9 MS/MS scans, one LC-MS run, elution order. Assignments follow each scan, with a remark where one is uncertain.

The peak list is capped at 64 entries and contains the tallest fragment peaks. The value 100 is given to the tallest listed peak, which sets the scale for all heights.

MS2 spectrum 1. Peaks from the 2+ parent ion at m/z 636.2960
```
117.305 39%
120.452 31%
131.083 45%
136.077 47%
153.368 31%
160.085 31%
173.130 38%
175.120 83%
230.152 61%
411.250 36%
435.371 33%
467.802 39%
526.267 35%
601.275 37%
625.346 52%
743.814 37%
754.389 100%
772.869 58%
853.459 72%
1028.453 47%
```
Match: NGSC[Carbamidomethyl]VEVDVHR 99%
Species: Homo sapiens
Annotated peaks:
175.120 → y1
411.250 → y3
625.346 → y5
754.389 → y6
853.459 → y7

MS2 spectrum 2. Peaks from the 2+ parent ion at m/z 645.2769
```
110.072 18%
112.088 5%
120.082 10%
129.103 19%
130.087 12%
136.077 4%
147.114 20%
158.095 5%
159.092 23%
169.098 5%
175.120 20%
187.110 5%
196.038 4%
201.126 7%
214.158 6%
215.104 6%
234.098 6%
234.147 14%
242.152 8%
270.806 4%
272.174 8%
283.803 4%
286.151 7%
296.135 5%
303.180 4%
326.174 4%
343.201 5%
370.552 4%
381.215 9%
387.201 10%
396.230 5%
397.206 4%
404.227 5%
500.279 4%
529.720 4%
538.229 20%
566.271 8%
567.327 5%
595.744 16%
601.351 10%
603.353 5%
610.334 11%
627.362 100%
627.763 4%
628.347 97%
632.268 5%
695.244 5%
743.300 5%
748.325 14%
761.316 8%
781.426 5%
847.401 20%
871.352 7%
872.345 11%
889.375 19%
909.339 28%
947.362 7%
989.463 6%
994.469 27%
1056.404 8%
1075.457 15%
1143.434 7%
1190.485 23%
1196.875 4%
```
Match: VDWQENDFSK with a sodium ion in place of a proton (+21.982 Da); the site is not settled 90%
Species: Homo sapiens
Annotated peaks:
120.082 → immonium F
129.103 → y1-H2O
130.087 → y1-NH3
147.114 → y1
159.092 → immonium W
187.110 → a2
215.104 → b2
234.147 → y2
381.215 → y3
529.720 → y8-NH3^2
538.229 → y8^2
595.744 → y9^2
632.268 → y5
743.300 → y6-H2O
761.316 → y6
871.352 → y7-H2O
872.345 → y7-NH3
889.375 → y7
909.339 → b7
1056.404 → b8
1075.457 → y8
1143.434 → b9
1190.485 → y9

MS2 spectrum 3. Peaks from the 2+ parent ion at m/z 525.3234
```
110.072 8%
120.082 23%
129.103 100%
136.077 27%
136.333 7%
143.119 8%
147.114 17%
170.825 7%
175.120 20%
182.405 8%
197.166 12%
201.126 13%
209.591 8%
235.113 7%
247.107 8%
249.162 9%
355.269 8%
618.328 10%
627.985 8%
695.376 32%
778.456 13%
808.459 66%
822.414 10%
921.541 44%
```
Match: KLLSSLGGFK 90%
Annotated peaks:
120.082 → immonium F
129.103 → y1-H2O
147.114 → y1
201.126 → LS internal
355.269 → b3
695.376 → y7
808.459 → y8
921.541 → y9

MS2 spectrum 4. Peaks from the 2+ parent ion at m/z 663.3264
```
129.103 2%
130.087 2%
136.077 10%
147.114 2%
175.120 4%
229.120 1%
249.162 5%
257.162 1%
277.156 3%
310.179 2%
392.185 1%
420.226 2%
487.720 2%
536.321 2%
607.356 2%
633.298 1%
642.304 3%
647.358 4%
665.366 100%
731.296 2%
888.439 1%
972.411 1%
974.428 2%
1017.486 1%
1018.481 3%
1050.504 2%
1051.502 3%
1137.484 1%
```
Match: YLYLTPQDYK plus a sodium ion in place of a proton (+21.982 Da), site not determined 40%
Annotated peaks:
129.103 → y1-H2O
130.087 → y1-NH3
136.077 → immonium Y
147.114 → y1
249.162 → a2
277.156 → b2
310.179 → y2

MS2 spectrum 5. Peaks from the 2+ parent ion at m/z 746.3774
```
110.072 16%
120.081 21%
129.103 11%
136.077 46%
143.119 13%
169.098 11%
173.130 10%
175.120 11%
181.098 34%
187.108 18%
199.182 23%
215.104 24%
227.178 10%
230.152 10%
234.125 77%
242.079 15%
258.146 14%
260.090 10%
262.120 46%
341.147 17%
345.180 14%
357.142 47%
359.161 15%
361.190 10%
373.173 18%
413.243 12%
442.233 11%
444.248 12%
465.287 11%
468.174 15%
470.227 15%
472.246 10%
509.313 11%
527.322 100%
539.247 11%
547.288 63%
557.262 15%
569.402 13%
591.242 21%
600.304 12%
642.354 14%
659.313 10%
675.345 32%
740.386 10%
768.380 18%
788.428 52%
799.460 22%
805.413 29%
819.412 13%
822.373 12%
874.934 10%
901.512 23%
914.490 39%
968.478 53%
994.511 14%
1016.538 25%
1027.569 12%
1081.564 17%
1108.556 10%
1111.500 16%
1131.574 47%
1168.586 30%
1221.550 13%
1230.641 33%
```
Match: [Carbamidomethyl]-GFVDDIIQPSSTR 70%
Annotated peaks:
120.081 → immonium F
175.120 → y1
234.125 → a2
262.120 → b2
361.190 → b3
373.173 → PSST internal
547.288 → y5
591.242 → b5
675.345 → y6
788.428 → y7
901.512 → y8
1016.538 → y9
1131.574 → y10
1230.641 → y11

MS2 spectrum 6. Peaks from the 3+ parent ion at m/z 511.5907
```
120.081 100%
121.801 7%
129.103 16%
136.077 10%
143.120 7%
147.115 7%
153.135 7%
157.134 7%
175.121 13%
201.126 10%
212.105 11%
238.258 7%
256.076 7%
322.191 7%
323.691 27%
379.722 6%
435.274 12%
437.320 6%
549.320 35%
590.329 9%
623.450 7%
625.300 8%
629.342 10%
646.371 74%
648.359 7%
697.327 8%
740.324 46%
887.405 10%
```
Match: KVN[Ammonia-loss]NADDFPNLFR 35% / KVNN[Ammonia-loss]ADDFPNLFR 35%
Annotated peaks for the leading candidate:
120.081 → immonium F
175.121 → y1
212.105 → PN internal
322.191 → y2
323.691 → y5^2
435.274 → y3
549.320 → y4
625.300 → b6
629.342 → y5-NH3
646.371 → y5
740.324 → b7
887.405 → b8

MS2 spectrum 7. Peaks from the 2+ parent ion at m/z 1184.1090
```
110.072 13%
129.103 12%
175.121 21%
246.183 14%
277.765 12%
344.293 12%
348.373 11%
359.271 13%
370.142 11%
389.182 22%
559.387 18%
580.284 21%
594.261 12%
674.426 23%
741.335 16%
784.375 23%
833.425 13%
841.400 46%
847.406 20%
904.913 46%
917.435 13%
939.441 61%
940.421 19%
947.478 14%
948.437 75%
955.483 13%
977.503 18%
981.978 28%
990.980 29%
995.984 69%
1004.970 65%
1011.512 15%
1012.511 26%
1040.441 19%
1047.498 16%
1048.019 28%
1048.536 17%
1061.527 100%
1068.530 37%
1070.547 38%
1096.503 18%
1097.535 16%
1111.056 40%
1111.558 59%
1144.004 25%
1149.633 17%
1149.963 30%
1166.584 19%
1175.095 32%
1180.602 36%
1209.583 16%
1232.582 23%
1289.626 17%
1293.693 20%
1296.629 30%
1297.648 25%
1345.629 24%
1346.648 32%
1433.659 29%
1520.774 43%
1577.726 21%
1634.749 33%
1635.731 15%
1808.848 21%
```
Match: LDNASAFQGAVISPHYDSLLVK with a sodium ion in place of a proton (+21.982 Da) (unlocalised) 40%
Annotated peaks:
110.072 → immonium H
129.103 → y1-H2O
246.183 → y2
359.271 → y3
559.387 → y5
594.261 → b6
674.426 → y6
741.335 → b7
847.406 → b16^2
904.913 → b17^2
939.441 → b18-H2O^2
948.437 → b18^2
995.984 → b19-H2O^2
1004.970 → b19^2
1061.527 → b20^2
1096.503 → b11
1111.056 → b21^2
1111.558 → b21^2 iso1
1175.095 → precursor-H2O^2
1209.583 → b12
1296.629 → b13
1808.848 → b17

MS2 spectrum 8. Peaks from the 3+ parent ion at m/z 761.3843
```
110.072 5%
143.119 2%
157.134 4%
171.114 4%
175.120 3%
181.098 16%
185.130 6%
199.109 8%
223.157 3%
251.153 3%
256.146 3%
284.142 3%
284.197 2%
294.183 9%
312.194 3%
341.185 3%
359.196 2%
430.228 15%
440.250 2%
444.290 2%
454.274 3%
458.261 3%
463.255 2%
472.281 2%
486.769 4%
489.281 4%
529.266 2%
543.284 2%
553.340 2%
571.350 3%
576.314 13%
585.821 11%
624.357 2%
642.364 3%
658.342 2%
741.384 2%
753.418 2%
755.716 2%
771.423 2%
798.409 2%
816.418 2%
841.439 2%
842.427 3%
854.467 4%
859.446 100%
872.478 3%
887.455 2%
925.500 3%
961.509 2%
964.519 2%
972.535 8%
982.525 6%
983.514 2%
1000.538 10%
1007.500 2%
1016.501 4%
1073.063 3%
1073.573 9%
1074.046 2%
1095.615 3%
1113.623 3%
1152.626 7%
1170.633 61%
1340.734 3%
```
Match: ATVSINDSVSDLPKM[Oxidation]Q[Deamidated]FKER 20% / ATVSIN[Deamidated]DSVSDLPKM[Oxidation]QFKER 15% / ATVSINDSVSDLPKM[Oxidation]QFKER picked at isotope +1 10% / LAEERAALAAENADGEPGADRR 5%
Annotated peaks for the leading candidate:
175.120 → y1
341.185 → b4-H2O
359.196 → b4
454.274 → b5-H2O
472.281 → b5
755.716 → precursor-NH3^3
887.455 → b9
983.514 → y7

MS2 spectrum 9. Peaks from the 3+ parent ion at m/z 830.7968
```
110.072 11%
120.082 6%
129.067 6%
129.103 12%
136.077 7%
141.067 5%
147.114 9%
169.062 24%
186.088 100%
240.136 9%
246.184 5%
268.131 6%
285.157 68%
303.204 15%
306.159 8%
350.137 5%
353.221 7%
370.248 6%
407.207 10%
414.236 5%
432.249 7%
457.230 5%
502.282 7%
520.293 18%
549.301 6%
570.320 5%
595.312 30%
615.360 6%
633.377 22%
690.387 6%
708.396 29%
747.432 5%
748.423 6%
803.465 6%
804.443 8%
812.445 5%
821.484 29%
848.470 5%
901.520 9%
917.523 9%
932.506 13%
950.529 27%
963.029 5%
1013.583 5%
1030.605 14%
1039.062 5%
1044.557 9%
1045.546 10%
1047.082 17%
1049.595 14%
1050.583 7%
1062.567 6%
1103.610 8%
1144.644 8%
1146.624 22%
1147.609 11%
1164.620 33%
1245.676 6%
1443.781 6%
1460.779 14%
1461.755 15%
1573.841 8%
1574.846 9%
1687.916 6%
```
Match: none found

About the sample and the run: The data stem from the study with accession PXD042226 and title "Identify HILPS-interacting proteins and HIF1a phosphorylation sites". Biological source: Homo sapiens. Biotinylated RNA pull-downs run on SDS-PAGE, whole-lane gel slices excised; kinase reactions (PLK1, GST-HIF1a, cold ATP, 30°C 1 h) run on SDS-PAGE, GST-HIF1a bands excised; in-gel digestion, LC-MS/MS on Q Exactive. Experimental condition: material: RNA pull-down eluate; treatment: bait: biotinylated antisense HILPS RNA (control). Protease: trypsin. Instrument: Q Exactive, HCD.